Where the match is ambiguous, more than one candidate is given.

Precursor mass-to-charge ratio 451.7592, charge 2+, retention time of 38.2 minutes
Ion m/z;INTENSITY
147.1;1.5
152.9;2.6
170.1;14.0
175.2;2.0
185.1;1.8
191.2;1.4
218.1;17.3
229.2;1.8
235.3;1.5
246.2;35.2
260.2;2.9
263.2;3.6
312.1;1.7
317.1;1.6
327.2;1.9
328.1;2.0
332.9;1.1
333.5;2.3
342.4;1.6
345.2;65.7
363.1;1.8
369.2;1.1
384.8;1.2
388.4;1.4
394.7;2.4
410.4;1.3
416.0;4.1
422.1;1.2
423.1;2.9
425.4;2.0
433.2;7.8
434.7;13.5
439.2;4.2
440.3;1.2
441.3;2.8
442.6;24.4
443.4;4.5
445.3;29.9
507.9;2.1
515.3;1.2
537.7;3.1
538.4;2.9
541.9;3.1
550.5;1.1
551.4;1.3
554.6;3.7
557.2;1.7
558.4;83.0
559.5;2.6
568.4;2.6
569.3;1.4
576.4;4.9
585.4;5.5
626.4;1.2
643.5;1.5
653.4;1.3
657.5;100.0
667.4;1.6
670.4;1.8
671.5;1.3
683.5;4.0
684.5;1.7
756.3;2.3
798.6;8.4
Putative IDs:
1) NMVLGQLK: 99%
Modifications: none | Bond coverage: 5 of 7 | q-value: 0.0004 | Order taken from the database: N1-M2, G5-Q6
Fragment matches: [(260.2, "y2 +LK"), (445.3, "y4 +GQ"), (558.4, "y5 +L"), (657.5, "y6 +V"), (246.2, "b2 +NM"), (345.2, "b3 +V"), (756.3, "b7"), (328.1, "b3-NH3"), (441.3, "b4-NH3"), (218.1, "a2"), (442.6, "prec-H2O^2+"), (559.5, "y5 isotope")]

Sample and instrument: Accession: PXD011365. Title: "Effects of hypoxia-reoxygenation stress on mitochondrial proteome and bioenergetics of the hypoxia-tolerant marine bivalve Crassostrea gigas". The specimen is from Magallana gigas. The sample: material: gill mitochondria. Enzymatic digestion was performed using trypsin. The method of fragmentation was CID. Fragments were measured at unit resolution, so match them within 0.5 m/z.